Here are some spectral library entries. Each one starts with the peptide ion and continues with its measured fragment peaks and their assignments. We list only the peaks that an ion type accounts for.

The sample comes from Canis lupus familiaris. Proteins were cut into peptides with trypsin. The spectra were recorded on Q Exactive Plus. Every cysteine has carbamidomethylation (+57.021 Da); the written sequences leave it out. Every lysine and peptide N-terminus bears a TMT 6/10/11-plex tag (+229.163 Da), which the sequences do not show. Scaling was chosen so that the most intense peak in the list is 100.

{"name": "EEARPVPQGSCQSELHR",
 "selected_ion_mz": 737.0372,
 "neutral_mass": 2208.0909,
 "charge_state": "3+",
 "peaks": [[101.072, 6, "imm. Q"], [110.071, 76, "imm. H"], [112.087, 15, "imm. R-NH3"], [158.093, 7, "y1-NH3"], [175.119, 100, "y1"], [226.117, 10, "int. PQ"], [230.170, 47, "whole tag"], [295.150, 9, "y2-NH3"], [358.200, 9, "b4²⁺"], [359.211, 15, "b1"], [398.214, 14, "b5-NH3²⁺"], [425.262, 19, "y3"], [456.264, 9, "b6²⁺"], [488.256, 19, "b2"], [649.803, 13, "y11²⁺"], [698.364, 19, "b4-NH3"], [731.039, 19, "precursor-H2O³⁺"], [731.359, 26, "precursor-NH3³⁺"], [828.405, 9, "b13²⁺"], [861.419, 18, "y15²⁺"], [892.922, 26, "b14²⁺"], [894.480, 10, "b6-NH3"], [949.463, 12, "b15²⁺"], [1017.979, 17, "b16²⁺"], [1298.585, 25, "y11"]]}
Chance of being right: 99%

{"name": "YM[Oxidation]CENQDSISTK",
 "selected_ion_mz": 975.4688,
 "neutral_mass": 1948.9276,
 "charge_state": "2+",
 "peaks": [[230.170, 100, "whole tag"], [365.238, 19, "a1"], [376.275, 25, "y1"], [393.233, 33, "b1"], [459.311, 2, "y2-H2O"], [477.323, 15, "y2"], [546.344, 2, "y3-H2O"], [564.355, 30, "y3"], [677.439, 6, "y4"], [764.471, 25, "y5"], [765.341, 2, "b4-CH4SO"], [829.339, 2, "b4"], [879.505, 8, "y6"], [966.466, 32, "precursor-H2O²⁺"], [990.536, 3, "y7-NH3"], [1007.555, 10, "y7"], [1168.454, 9, "b7-H2O"], [1186.471, 10, "b7"], [1255.490, 4, "b8-H2O"], [1256.474, 2, "b8-NH3"], [1368.576, 2, "b9-H2O"], [1386.582, 3, "b9"]]}
Chance of being right: 99%

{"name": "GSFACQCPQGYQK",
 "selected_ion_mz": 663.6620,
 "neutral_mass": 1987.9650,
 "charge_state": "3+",
 "peaks": [[101.071, 34, "imm. Q"], [133.043, 100, "imm. C(cam)"], [136.076, 20, "imm. Y"], [230.170, 63, "whole tag"], [283.140, 26, "int. PQG"], [374.224, 16, "b2"], [376.275, 63, "y1"], [475.273, 28, "y6²⁺"], [487.307, 10, "y2-NH3"], [493.299, 13, "a3"], [504.334, 49, "y2"], [521.293, 56, "b3"], [564.335, 20, "a4"], [592.329, 88, "b4"], [667.396, 24, "y3"], [724.424, 70, "y4"], [752.360, 40, "b5"], [835.452, 15, "y5-NH3"], [880.415, 39, "b6"], [949.536, 54, "y6"], [1012.459, 23, "a7"], [1040.445, 27, "b7"]]}
Chance of being right: 99%

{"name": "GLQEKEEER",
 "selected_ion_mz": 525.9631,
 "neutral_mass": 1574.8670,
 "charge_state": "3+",
 "peaks": [[101.071, 18, "imm. Q"], [102.055, 15, "imm. E"], [112.087, 18, "imm. R-NH3"], [158.092, 20, "y1-NH3"], [175.119, 85, "y1"], [230.170, 100, "whole tag"], [287.192, 23, "b1"], [304.162, 44, "y2"], [400.274, 12, "b2"], [433.203, 8, "y3"], [507.822, 9, "b5²⁺"], [528.335, 7, "b3"], [572.343, 11, "b6²⁺"], [636.864, 28, "b7²⁺"], [701.380, 18, "b8²⁺"]]}
Chance of being right: 99%

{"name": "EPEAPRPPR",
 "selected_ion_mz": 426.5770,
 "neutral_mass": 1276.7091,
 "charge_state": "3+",
 "peaks": [[102.055, 52, "imm. E"], [112.087, 10, "imm. R-NH3"], [175.119, 33, "y1"], [230.170, 100, "whole tag"], [254.160, 9, "y2-H2O"], [272.172, 7, "y2"], [303.180, 20, "y5-NH3²⁺"], [331.218, 9, "a1"], [347.211, 46, "y6²⁺"], [352.196, 10, "y3-NH3"], [359.212, 46, "b1"], [369.225, 33, "y3"], [455.254, 9, "b6²⁺"], [456.264, 15, "b2"], [460.259, 45, "y8²⁺"], [508.298, 7, "y4-NH3"], [557.309, 11, "a3"], [585.308, 41, "b3"], [605.351, 24, "y5-NH3"], [656.346, 15, "b4"], [676.387, 9, "y6-NH3"]]}
Chance of being right: 99%